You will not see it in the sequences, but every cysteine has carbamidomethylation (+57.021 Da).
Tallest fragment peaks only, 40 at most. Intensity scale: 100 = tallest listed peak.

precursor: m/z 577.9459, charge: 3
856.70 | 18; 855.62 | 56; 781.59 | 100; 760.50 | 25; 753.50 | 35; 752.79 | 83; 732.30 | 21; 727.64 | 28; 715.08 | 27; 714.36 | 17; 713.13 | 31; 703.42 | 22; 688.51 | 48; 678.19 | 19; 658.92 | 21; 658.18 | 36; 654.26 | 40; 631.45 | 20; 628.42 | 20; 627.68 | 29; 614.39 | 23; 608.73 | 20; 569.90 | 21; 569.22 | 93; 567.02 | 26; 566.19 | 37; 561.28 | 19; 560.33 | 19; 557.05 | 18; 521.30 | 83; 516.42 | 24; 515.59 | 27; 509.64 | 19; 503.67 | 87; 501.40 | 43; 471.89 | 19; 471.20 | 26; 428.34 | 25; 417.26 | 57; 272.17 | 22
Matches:
1) GLWNEDKEN(deam)EVIER, probability 0.95
PTMs: deamidation on N9; Molecular formula: C74H114N20O28; Monoisotopic mass: 1730.8111 Da; Precursor error: +2.7 ppm; Intensity explained: 34%; Cleavages seen: 8 of 13; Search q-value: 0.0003; Protein: Pyruvate dehydrogenase E1 component subunit alpha (pdhA, P60089); Protein positions: 309-322; Taxon: Staphylococcus aureus; Observed mass: 1730.816 Da; Order not fixed by the main ion series: G1-L2, E5-D6, K7-E8, N9-E10, E13-R14
Explained peaks: y3 417.26, b4 471.20, y8^2 509.64, y12^3 521.30, b10^2 608.73, y5-NH3 628.42, y10^2 631.45, b11^2 658.18, y11^2 688.51, b12^2 715.08, y6 760.50, y12^2 781.59

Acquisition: Taxon: Staphylococcus aureus subsp. aureus str. Newman. Conditions of this sample: strain: Newman; material: cells; medium: chemically defined medium without methionine; treatment: methionine addition after methionine deprivation; dose: 10 mM methionine; time: 240 min after methionine addition; method: Orbitrap Elite, label-free. Peptides were produced with trypsin as the protease. Fragmentation was carried out by CID. The fragment scans are low resolution (about ±0.5 m/z).